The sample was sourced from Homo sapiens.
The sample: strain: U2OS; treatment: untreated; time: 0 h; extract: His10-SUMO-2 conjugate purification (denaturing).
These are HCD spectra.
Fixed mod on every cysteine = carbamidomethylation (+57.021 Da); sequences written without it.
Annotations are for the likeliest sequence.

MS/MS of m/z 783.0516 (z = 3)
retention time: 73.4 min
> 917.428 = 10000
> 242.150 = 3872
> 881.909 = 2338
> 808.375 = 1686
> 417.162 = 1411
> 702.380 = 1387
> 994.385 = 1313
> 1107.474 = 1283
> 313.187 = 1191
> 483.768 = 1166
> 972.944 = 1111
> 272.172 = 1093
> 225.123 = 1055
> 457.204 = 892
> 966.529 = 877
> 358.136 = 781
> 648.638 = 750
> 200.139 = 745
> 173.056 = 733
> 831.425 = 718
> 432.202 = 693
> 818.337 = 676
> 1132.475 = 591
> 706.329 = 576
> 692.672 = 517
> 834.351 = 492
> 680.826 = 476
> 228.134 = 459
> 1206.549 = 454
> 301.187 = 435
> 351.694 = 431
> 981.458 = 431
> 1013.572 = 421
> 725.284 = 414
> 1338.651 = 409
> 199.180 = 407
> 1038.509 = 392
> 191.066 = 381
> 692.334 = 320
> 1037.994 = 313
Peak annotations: 917.428 (y15++), 242.150 (internal LQ), 881.909 (y14++), 808.375 (y13++), 702.380 (y6), 313.187 (internal LQA), 972.944 (y16-NH3++), 831.425 (y7), 706.329 (y11++), 692.672 (y17+++ M+1), 351.694 (y6++), 981.458 (y16++), 692.334 (y17+++), 1037.994 (y17++)
Best match: SGKLQAFGFCEYKEPESTLR (confidence 90%)
Mods: only the fixed ones | Formula: C104H159N27O33S | Theoretical neutral mass: 2346.1314 Da | Explained intensity: 57% | Bond coverage: 8 of 19 | Source protein: RNA-binding protein 25 (RBM25, P49756) | Residues: 123-142 | Taxon: Homo sapiens | Precursor neutral mass: 2346.133 Da